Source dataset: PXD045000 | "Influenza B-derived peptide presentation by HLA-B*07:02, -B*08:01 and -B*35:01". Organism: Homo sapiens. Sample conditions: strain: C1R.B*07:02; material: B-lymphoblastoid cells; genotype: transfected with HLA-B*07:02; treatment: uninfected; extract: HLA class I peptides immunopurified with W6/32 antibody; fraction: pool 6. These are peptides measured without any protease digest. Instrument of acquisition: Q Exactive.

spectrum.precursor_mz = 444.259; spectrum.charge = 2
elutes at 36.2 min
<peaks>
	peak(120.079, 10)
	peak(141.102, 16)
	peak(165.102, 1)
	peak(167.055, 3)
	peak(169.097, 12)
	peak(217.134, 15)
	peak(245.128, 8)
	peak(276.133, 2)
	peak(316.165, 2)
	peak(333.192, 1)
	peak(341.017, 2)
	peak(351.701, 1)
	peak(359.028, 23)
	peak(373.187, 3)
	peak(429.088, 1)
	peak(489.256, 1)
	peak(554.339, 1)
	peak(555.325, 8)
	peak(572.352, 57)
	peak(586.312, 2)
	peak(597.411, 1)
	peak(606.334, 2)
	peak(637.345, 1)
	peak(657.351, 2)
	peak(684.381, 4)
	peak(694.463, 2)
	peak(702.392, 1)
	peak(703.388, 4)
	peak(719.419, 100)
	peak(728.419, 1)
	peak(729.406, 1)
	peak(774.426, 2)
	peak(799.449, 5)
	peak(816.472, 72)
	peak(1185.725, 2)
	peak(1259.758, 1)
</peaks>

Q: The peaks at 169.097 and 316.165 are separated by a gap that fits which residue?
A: The gap is 147.068, which matches phenylalanine (F), residue mass 147.068.

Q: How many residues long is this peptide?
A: 8 amino acid residues.

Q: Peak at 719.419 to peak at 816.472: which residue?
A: The step is 97.053; proline (P) has residue mass 97.053 and matches it.

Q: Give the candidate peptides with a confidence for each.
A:
- APFQGRVL (confidence 95%)

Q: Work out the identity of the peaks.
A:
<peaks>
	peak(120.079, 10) imm. F
	peak(141.102, 16) a2
	peak(165.102, 1) unknown
	peak(167.055, 3) unknown
	peak(169.097, 12) b2
	peak(217.134, 15) internal PF-CO
	peak(245.128, 8) internal PF
	peak(276.133, 2) internal FQ
	peak(316.165, 2) b3
	peak(333.192, 1) unknown
	peak(341.017, 2) unknown
	peak(351.701, 1) y6-NH3++
	peak(359.028, 23) unknown
	peak(373.187, 3) internal PFQ
	peak(429.088, 1) unknown
	peak(489.256, 1) internal FQGR
	peak(554.339, 1) unknown
	peak(555.325, 8) y5-NH3
	peak(572.352, 57) y5
	peak(586.312, 2) internal PFQGR
	peak(597.411, 1) unknown
	peak(606.334, 2) unknown
	peak(637.345, 1) unknown
	peak(657.351, 2) b6
	peak(684.381, 4) unknown
	peak(694.463, 2) unknown
	peak(702.392, 1) y6-NH3
	peak(703.388, 4) unknown
	peak(719.419, 100) y6
	peak(728.419, 1) unknown
	peak(729.406, 1) unknown
	peak(774.426, 2) unknown
	peak(799.449, 5) y7-NH3
	peak(816.472, 72) y7
	peak(1185.725, 2) unknown
	peak(1259.758, 1) unknown
</peaks>

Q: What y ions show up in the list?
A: y5, y6 and y7.